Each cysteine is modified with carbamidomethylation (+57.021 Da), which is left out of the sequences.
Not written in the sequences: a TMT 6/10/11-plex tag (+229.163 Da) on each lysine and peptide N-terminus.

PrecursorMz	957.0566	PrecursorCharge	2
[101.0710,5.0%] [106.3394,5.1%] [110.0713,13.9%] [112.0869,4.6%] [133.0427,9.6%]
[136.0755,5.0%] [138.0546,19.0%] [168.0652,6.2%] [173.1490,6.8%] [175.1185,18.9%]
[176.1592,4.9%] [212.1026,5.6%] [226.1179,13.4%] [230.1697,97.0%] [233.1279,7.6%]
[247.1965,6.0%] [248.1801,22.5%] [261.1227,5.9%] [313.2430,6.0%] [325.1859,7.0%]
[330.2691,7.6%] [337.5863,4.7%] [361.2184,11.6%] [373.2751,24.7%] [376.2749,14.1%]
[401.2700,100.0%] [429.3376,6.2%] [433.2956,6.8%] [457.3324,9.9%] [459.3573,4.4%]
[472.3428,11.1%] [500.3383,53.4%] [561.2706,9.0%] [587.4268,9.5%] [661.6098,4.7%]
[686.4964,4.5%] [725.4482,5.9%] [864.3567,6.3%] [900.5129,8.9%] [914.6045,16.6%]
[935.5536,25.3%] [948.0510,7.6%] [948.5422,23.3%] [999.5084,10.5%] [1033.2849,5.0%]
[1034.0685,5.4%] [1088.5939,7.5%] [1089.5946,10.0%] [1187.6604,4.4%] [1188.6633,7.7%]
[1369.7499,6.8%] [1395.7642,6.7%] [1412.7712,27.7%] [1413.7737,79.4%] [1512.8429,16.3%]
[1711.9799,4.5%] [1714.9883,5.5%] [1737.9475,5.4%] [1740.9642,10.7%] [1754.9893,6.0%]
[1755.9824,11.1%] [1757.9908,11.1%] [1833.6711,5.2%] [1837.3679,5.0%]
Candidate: KVLDSFSNGMK
Probability correct: 90%
Other possibilities: none
Chemical formula: C77[13C]12H148N17[15N]3O23S
Calculated mass: 1912.1061 Da
Share of listed intensity explained: 20%
Bond coverage: 4 of 10
From protein: Hemoglobin subunit beta (HBB, P02070)
Residues: 65-75
Annotated peaks:
[101.0710,5.0%] [?] [106.3394,5.1%] [?] [110.0713,13.9%] [?] [112.0869,4.6%] [?] [133.0427,9.6%] [?]
[136.0755,5.0%] [?] [138.0546,19.0%] [?] [168.0652,6.2%] [?] [173.1490,6.8%] [?] [175.1185,18.9%] [?]
[176.1592,4.9%] [?] [212.1026,5.6%] [?] [226.1179,13.4%] [?] [230.1697,97.0%] [cleaved tag] [233.1279,7.6%] [?]
[247.1965,6.0%] [?] [248.1801,22.5%] [?] [261.1227,5.9%] [?] [313.2430,6.0%] [?] [325.1859,7.0%] [?]
[330.2691,7.6%] [?] [337.5863,4.7%] [?] [361.2184,11.6%] [?] [373.2751,24.7%] [?] [376.2749,14.1%] [y1]
[401.2700,100.0%] [?] [429.3376,6.2%] [?] [433.2956,6.8%] [?] [457.3324,9.9%] [?] [459.3573,4.4%] [?]
[472.3428,11.1%] [?] [500.3383,53.4%] [?] [561.2706,9.0%] [?] [587.4268,9.5%] [b1] [661.6098,4.7%] [?]
[686.4964,4.5%] [b2] [725.4482,5.9%] [?] [864.3567,6.3%] [?] [900.5129,8.9%] [?] [914.6045,16.6%] [b4]
[935.5536,25.3%] [?] [948.0510,7.6%] [prec-H2O 2+] [948.5422,23.3%] [prec-NH3 2+] [999.5084,10.5%] [y7] [1033.2849,5.0%] [?]
[1034.0685,5.4%] [?] [1088.5939,7.5%] [?] [1089.5946,10.0%] [?] [1187.6604,4.4%] [?] [1188.6633,7.7%] [?]
[1369.7499,6.8%] [?] [1395.7642,6.7%] [?] [1412.7712,27.7%] [?] [1413.7737,79.4%] [?] [1512.8429,16.3%] [?]
[1711.9799,4.5%] [?] [1714.9883,5.5%] [?] [1737.9475,5.4%] [?] [1740.9642,10.7%] [?] [1754.9893,6.0%] [?]
[1755.9824,11.1%] [?] [1757.9908,11.1%] [?] [1833.6711,5.2%] [?] [1837.3679,5.0%] [?]

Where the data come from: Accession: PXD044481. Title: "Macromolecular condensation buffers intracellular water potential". The origin of the sample is Mus musculus. Lysis in urea, Lys-C/trypsin digestion, TMT10plex labelling, pooled, basic pH reverse-phase fractionation into 18 fractions, nanoLC-MS/MS on Q Exactive Plus, data-dependent acquisition. Conditions of this sample: material: primary lung fibroblasts; tmt channels: control, hypoosmotic, hyperosmotic, low temperature, high temperature (duplicates) mixed in one run. Enzyme: trypsin. Fragmentation type: HCD.